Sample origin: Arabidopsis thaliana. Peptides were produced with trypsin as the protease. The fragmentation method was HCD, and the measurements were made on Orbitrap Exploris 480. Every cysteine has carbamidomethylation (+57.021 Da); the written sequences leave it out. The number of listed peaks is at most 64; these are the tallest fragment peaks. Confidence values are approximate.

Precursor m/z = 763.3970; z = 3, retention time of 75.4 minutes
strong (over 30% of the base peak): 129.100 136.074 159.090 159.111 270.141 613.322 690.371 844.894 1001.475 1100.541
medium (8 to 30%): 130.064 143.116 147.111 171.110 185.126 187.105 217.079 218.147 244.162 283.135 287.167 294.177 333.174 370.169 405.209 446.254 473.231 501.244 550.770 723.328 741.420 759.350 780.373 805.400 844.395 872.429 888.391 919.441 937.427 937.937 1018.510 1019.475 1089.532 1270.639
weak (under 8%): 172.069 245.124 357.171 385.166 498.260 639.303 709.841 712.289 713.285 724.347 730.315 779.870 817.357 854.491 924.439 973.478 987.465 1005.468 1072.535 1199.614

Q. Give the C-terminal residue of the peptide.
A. Lysine [K].

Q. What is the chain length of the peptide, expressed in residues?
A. 21 residues long.

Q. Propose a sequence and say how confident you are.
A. {"IATSRDDIEVVAVNDPFIDAK": 0.99}

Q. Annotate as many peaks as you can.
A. y1-H2O at 129.100, y1 at 147.111, b2 at 185.126, y2 at 218.147, y3 at 333.174, y4 at 446.254, internal DPFI at 473.231, b9^2 at 501.244, b10^2 at 550.770, y6 at 690.371, b7 at 759.350, y7 at 805.400, b8 at 872.429, y8 at 919.441, a9 at 973.478, b9 at 1001.475, y9 at 1018.510, y10-NH3 at 1072.535, y10 at 1089.532, b10 at 1100.541, b11 at 1199.614, b12 at 1270.639

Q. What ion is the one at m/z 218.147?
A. Peak m/z 218.147 -> y2: the last 2 residues (AK), charge 1+.

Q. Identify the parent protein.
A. Glyceraldehyde-3-phosphate dehydrogenase GAPCP1, chloroplastic (GAPCP1, Q9SAJ6), residues 104 to 124; number of other genes with the same peptide: 2.

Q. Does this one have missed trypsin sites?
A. 1, after R5.